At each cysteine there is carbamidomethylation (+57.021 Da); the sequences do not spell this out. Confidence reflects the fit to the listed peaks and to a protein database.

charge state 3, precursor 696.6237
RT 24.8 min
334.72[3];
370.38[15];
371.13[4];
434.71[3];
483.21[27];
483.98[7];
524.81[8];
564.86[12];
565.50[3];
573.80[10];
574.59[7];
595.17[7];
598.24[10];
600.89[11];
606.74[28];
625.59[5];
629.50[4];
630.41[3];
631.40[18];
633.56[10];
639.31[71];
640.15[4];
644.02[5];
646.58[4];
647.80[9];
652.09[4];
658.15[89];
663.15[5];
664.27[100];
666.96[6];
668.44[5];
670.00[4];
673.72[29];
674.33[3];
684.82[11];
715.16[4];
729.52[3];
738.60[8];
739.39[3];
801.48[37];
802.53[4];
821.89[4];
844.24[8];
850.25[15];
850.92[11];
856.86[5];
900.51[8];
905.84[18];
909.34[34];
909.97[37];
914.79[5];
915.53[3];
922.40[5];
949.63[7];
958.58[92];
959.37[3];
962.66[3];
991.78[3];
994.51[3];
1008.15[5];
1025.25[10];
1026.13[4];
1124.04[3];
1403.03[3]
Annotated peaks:
- 668.44: y6
- 334.72: y6++
- 370.38: y7++ +A
- 434.71: y8++ +E
- 483.21: y9++ +P
- 573.80: y10++ +T(+79.97)
- 673.72: y12++ +AE
- 738.60: y13++ +E
- 821.89: y14++ +S(+79.97)
- 850.25: y15++ +G
- 914.79: y16++ +E
- 958.58: y17++ +S
- 639.31: y17+++
- 524.81: y10-H3PO4++
- 564.86: y10-H2O++
- 801.48: y15-H3PO4++
- 905.84: y16-H2O++
- 909.34: y17-H3PO4++
- 606.74: y17-H3PO4+++
- 371.13: b4-H2O
- 595.17: b6-H2O
- 715.16: b8-H3PO4
- 844.24: b9-H3PO4
- 1025.25: b10-H3PO4
- 922.40: b18-H3PO4++
- 664.27: precursor-H3PO4+++
- 1026.13: b10-H3PO4 isotope
Peptide call: TASEGS(+79.97)EAET(+79.97)PEAPKQPAK (very strong, 99%)
Intensity explained: 63%
Precursor neutral mass: 2086.849 Da

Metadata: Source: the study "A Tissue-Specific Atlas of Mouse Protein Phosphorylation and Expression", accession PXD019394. Sample organism: Mus musculus. Conditions of this sample: run type: fraction series; material: testis; extract: phosphopeptides, SCX-IMAC enrichment; fraction: 6. Protein cleavage by trypsin. MS instrument: LTQ Orbitrap | fragmentation: CID. Fragment tolerance: 0.5 m/z.